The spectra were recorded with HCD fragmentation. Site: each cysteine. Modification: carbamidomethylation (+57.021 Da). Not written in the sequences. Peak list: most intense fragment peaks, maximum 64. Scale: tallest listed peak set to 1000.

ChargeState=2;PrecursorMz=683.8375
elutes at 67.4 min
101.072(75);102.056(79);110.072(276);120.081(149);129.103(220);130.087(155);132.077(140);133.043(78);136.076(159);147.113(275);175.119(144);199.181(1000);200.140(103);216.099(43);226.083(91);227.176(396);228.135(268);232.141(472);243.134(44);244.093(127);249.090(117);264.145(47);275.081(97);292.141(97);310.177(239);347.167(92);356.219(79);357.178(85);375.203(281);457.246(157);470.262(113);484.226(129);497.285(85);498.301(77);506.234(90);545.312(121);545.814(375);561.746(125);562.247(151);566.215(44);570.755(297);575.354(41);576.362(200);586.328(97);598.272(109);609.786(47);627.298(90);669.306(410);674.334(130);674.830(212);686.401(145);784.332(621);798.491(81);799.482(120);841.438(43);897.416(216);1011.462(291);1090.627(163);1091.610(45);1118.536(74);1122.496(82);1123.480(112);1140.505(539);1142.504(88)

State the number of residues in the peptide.
Residue count: 12.

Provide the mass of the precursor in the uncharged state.
1365.660 Da; that is (m/z − 1.00728) times 2.

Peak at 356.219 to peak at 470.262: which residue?
Gap: 114.043 | Match: asparagine (N) | Residue mass: 114.043

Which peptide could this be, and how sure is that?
{"LIQ[+0.9840]NLDANHDGR": "99%"}

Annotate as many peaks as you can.
175.119 y1, 232.141 y2, 347.167 y3, 484.226 y4, 598.272 y5, 669.306 y6, 784.332 y7, 897.416 y8, 1011.462 y9, 506.234 y9^2+, 1140.505 y10, 570.755 y10^2+, 627.298 y11^2+, 227.176 b2, 356.219 b3, 470.262 b4, 1122.496 y10-H2O, 1123.480 y10-NH3, 561.746 y10-H2O^2+, 562.247 y10-NH3^2+, 199.181 a2, 674.830 p-H2O^2+, 200.140 internal NL-CO, 216.099 internal Q[+0.9840]N-CO, 228.135 internal NL, 243.134 internal IQ[+0.9840], 244.093 internal Q[+0.9840]N, 357.178 internal IQ[+0.9840]N, 110.072 imm. H

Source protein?
Protein S100-A16 (S100A16, Q96FQ6), residues 62 to 73.

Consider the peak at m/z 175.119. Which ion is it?
The ion at m/z 175.119 is y1, corresponding to the last residue (R), charge 1+.

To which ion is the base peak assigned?
The ion at m/z 199.181 is a2, corresponding to the first 2 residues (LI), charge 1+, minus CO.

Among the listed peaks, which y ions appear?
y1, y2, y3, y4, y5, y6, y7, y8, y9, y10 and y11.